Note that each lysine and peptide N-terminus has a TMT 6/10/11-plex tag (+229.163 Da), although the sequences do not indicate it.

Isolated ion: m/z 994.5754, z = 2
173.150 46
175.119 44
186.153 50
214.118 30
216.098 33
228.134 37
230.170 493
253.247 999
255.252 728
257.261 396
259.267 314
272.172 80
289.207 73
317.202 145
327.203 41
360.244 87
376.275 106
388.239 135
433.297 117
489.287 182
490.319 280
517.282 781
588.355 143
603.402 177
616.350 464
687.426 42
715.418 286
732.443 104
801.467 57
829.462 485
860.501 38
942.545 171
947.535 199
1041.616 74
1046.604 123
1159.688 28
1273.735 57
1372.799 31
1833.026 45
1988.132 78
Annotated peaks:
376.275  y1
433.297  y2
490.319  y3
603.402  y4
732.443  y5
860.501  y6
947.535  y7
1046.604  y8
1159.688  y9
1273.735  y10
1372.799  y11
317.202  b1
388.239  b2
517.282  b3
616.350  b4
715.418  b5
829.462  b6
942.545  b7
1041.616  b8
289.207  a1
360.244  a2
489.287  a3
588.355  a4
687.426  a5
801.467  a6
1988.132  prec
214.118  internal-VN
216.098  internal-SQ
228.134  internal-NI
327.203  internal-VNI
230.170  intact tag
Likeliest peptide: SAEVVNIVSQELGGK - 99%
Chemical formula: C81[13C]8H152N20[15N]2O28; Theoretical neutral mass: 1987.1356 Da; Error: +0.4 ppm; Bonds covered: 14 of 14; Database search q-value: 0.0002; Protein's organism: Pisum sativum; Neutral mass: 1987.136 Da

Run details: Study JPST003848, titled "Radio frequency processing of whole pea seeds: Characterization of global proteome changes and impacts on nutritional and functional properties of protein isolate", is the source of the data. The sample was sourced from Lathyrus oleraceus subsp. oleraceus. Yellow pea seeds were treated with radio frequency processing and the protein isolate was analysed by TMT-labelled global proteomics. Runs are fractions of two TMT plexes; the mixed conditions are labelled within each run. Sample conditions: material: seed protein isolate. Enzymatic digestion was performed using trypsin. The measurements were made on Q Exactive.